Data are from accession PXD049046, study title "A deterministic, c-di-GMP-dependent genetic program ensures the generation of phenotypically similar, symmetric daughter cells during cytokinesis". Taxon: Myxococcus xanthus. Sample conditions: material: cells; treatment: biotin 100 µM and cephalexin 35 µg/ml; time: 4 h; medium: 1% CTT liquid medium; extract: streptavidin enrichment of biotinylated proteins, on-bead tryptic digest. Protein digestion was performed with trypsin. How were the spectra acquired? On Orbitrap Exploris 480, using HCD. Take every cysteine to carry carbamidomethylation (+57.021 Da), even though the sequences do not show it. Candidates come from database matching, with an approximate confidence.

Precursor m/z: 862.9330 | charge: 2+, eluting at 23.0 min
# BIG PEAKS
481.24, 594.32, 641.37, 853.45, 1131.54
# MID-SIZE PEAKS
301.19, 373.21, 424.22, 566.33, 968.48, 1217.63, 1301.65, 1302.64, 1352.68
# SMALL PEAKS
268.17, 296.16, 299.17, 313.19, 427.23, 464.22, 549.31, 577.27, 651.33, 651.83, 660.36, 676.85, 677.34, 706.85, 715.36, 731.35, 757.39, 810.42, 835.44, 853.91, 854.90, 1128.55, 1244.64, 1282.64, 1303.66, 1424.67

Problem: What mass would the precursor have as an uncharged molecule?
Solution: The calculation (m/z − 1.00728) × 2 returns 1723.851 Da.

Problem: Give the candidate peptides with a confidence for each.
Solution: [Gln->pyro-Glu]-QALQGLYDPDPSRPGK
Conf.: high, 99%

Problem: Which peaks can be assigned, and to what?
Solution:
853.45,y8
481.24,b5
641.37,y6
1131.54,y10
594.32,b6
968.48,y9
424.22,b4
301.19,y3
1301.65,y12
566.33,a6
1424.67,b13
296.16,b3
268.17,a3
464.22,b5-NH3
651.83,y12^2 isotope
313.19,int. ALQ
757.39,b7
651.33,y12^2
706.85,y13-NH3^2
299.17,int. LQG
715.36,y13^2
427.23,y8^2
1244.64,y11
835.44,y8-H2O

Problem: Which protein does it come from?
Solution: Polyketide synthase type I (MXAN_4300, Q1D4E8), residues 78 to 93.

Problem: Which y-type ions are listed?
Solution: y3, y6, y8, y9, y10, y11, y12 and y13.

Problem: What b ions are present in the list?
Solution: b3, b4, b5, b6, b7 and b13.

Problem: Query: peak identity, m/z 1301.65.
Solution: The peak at m/z 1301.65 is y12: the last 12 residues (GLYDPDPSRPGK), charge 1+.